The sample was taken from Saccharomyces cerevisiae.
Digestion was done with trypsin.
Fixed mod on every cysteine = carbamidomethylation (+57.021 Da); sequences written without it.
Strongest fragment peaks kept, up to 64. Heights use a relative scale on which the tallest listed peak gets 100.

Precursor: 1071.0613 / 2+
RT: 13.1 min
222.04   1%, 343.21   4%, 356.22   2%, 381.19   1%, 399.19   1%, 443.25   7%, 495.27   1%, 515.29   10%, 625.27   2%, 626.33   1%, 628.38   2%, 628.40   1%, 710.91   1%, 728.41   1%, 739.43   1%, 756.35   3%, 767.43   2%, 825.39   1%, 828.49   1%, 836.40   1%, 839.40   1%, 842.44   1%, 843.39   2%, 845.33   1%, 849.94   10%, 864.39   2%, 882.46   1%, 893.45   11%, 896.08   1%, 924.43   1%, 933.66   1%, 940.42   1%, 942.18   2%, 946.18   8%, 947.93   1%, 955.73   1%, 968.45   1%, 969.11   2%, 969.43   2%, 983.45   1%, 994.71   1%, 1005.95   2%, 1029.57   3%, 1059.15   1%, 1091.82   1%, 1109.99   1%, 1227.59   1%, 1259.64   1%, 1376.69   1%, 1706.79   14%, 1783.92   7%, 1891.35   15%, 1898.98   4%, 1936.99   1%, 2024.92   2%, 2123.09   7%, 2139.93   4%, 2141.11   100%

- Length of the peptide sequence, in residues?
  Peptide length = 20 residues.

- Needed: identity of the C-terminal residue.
  Arginine, written R.

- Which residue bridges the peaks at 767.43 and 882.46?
  The match is aspartate (D): gap 115.03, residue mass 115.03.

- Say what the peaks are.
  343.21	y3+ +PAR
515.29	y5+ +AT
628.38	y6+ +L
828.49	y8+ +SL
1029.57	y10+ +SN
1259.64	y12+ +TE
849.94	y16++
893.45	y17++ +S
1898.98	y18+ +I
356.22	b3+ +ELI
443.25	b4+ +S
767.43	b7+ +PNL
882.46	b8+ +D
739.43	a7+
2141.11	prec+

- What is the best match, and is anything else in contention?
  ELISPNLDTESNSLLATPAR, probability 99%

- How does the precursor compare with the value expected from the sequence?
  The mass error is +3.2 ppm, as the calculated m/z is 1071.0579.